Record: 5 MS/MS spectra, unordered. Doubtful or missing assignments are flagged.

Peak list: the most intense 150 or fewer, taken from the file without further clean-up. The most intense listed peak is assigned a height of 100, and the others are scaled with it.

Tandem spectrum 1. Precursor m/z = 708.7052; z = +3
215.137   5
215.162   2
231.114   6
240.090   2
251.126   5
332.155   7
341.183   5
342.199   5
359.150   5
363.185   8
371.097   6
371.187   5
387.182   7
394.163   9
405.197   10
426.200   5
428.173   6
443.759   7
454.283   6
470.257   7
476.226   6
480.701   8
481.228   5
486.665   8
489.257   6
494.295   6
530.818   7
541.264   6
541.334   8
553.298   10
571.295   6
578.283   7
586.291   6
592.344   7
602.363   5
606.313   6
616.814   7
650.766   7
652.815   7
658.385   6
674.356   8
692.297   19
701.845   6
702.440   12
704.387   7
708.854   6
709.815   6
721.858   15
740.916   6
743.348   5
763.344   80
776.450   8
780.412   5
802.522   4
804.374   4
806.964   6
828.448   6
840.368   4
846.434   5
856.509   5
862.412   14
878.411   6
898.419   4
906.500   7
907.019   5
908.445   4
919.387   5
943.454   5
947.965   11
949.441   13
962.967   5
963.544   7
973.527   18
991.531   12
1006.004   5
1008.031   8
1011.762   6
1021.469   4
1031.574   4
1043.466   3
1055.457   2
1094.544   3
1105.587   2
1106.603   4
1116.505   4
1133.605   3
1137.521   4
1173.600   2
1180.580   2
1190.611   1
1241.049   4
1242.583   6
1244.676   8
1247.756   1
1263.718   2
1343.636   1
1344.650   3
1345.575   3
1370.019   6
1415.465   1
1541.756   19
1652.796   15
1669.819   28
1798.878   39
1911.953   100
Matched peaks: none
Peptide: no peptide assigned

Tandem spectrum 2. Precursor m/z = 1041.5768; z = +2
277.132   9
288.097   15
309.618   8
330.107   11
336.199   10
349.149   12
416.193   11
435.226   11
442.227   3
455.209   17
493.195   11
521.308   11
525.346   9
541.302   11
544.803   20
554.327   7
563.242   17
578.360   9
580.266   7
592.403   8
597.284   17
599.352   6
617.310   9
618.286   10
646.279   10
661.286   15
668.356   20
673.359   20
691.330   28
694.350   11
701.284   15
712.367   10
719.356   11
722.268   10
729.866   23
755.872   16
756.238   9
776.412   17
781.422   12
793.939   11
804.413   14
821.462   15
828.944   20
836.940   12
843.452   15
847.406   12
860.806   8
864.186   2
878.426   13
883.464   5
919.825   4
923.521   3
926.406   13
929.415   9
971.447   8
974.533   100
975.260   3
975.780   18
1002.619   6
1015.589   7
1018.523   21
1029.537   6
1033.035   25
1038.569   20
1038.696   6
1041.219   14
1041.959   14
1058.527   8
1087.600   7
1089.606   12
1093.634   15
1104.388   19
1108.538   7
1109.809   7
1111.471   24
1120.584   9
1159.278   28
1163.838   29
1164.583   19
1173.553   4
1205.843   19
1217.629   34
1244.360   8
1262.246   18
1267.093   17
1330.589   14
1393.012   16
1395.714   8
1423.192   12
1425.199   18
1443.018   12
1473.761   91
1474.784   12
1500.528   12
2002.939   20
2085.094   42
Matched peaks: none
Peptide: unassigned

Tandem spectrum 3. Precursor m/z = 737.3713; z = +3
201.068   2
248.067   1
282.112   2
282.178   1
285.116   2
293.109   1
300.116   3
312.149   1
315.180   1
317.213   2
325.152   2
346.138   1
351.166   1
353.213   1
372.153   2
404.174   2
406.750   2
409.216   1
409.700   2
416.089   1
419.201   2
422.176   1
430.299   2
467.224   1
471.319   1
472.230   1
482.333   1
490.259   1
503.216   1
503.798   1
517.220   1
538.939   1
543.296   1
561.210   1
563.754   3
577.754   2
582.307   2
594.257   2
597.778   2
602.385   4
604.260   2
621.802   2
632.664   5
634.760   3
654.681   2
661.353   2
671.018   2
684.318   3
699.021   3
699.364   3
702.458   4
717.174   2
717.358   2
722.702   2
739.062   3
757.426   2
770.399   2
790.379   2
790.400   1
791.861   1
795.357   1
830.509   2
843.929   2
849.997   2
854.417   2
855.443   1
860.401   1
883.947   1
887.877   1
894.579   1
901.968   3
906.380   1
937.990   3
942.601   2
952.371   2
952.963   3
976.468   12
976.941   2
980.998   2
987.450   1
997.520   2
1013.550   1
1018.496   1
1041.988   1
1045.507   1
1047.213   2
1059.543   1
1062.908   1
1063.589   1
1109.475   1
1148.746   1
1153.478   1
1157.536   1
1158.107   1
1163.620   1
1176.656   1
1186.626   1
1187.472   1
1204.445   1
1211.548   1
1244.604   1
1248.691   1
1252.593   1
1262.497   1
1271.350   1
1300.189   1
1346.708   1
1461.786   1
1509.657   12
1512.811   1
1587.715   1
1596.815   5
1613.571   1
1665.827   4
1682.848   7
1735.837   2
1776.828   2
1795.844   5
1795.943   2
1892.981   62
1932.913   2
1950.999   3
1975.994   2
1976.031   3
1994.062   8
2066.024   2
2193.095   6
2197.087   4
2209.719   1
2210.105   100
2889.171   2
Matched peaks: y6 (602.385); y9 (942.601); y16 (1682.848); y17 (1795.943); y18 (1892.981); y19++ (997.520); b14 (1509.657); y8-NH3++ (406.750); y16-NH3 (1665.827); y18-H2O++ (937.990); y19-H2O (1976.031); b3-H2O (300.116); b17-H2O (1776.828); b19-H2O (1932.913); p (2210.105)
Peptide: DTTPLSVLC(cam)GADIQVVSVGIK with a calcium ion in place of two protons (+37.947 Da); the site is not settled (0.40) or something unlisted (0.60)

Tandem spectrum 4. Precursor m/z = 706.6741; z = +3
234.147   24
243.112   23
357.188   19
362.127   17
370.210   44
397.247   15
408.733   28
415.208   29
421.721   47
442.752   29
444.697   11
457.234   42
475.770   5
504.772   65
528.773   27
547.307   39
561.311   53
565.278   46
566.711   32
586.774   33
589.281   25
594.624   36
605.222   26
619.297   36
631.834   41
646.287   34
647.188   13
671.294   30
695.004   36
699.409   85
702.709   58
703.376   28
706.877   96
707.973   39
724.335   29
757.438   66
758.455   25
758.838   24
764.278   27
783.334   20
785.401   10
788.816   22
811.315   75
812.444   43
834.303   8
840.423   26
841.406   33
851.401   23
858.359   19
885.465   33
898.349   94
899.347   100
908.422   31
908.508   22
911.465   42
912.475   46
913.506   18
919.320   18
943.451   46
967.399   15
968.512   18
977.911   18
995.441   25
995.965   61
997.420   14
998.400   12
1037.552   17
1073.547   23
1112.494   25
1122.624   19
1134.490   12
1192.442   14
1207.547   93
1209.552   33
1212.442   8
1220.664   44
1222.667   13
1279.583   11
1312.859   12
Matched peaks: y2 (234.147); y7 (811.315); y8 (898.349); y9 (997.420); y11 (1207.547); b7 (840.423); b8 (911.465); b9++ (504.772); b10++ (561.311); b11 (1220.664); b6-NH3 (724.335); a7 (812.444); int. PLVS (397.247); y8 iso1 (899.347); b8 iso1 (912.475)
Peptide: KFAQEHVAPLVSSMDEN(deam)SK (0.65) or something unlisted (0.35)

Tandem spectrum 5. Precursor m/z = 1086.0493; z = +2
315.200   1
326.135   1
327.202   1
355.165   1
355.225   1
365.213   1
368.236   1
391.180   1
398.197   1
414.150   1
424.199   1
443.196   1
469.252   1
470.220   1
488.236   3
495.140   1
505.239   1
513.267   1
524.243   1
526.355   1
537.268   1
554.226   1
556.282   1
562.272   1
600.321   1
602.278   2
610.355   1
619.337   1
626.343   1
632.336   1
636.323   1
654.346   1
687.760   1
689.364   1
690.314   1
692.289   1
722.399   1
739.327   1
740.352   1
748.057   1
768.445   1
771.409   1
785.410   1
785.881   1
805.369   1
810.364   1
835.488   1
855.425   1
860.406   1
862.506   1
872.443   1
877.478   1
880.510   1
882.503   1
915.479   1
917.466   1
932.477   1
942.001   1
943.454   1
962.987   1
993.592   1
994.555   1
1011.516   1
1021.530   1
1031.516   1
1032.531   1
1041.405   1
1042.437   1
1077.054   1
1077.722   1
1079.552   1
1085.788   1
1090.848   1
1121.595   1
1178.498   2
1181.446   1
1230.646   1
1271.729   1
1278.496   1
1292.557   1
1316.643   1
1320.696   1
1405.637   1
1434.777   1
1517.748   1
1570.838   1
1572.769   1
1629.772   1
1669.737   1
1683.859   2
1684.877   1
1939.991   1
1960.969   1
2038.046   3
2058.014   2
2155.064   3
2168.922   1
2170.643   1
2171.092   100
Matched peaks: y4 (391.180); y5 (488.236); y6 (602.278); y7 (739.327); y8 (810.364); y11 (1178.498); y14 (1517.748); y18 (1960.969); y19 (2058.014); b6 (654.346); b8 (880.510); b9 (993.592); b14++ (785.410); b15 (1683.859); b19 (2038.046); y5-H2O (470.220); b5-H2O (537.268); b8-H2O (862.506); b17-H2O++ (932.477); p-H2O++ (1077.054); p (2171.092)
Peptide: IPEQSVLLLHAC(cam)AHNPTGVD (0.90)
Matched intensity: 78% | Bond coverage: 11 of 19 | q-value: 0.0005 | Stretches of unproven order: E3-V6, H10-C12, T17-V19

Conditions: Source species: Mus musculus. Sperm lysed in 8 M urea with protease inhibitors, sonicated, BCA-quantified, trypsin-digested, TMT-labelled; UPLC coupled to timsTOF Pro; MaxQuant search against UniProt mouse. Digestion enzyme: trypsin. Acquisition instrument: timsTOF Pro. Processing: isotope clusters collapsed and converted to charge 1; other peaks left as measured.